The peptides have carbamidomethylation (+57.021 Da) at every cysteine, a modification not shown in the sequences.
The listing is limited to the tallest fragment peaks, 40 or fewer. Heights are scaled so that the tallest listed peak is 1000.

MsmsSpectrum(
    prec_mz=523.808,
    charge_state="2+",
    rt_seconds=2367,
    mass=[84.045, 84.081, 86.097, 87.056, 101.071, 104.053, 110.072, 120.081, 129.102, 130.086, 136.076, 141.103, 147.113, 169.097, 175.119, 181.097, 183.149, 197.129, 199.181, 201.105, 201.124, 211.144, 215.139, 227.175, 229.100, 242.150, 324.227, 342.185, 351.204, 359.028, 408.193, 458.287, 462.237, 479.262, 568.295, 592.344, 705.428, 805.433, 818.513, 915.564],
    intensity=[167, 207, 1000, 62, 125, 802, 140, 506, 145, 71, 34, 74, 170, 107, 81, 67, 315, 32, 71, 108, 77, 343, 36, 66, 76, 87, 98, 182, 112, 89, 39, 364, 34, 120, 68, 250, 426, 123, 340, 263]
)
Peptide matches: {"MPLIIQGFK": "99%"}
Mods: none | Formula: C50H83N11O11S | Calculated mass: 1045.5994 Da | Share of listed intensity explained: 86% | Bonds covered: 7 of 8 | Protein match: Selenide, water dikinase 1 (SEPHS1, P49903) | Protein positions: 141-149 | Neutral mass: 1045.601 Da
Annotated peaks: 84.045: imm(Q-NH3), 84.081: imm(K-NH3), 86.097: imm(L/I), 101.071: imm(Q), 104.053: imm(M), 120.081: imm(F), 129.102: y1-H2O, 130.086: y1-NH3, 147.113: y1, 183.149: int PL-CO, 199.181: int LI-CO, 201.105: a2, 211.144: int PL, 227.175: int LI, 229.100: b2, 242.150: int IQ, 324.227: int PLI, 342.185: b3, 351.204: y3, 458.287: y8++, 462.237: y4-NH3, 479.262: y4, 592.344: y5, 705.428: y6, 818.513: y7, 915.564: y8

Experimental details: Sampled organism(s): Homo sapiens. Fragmentation: HCD.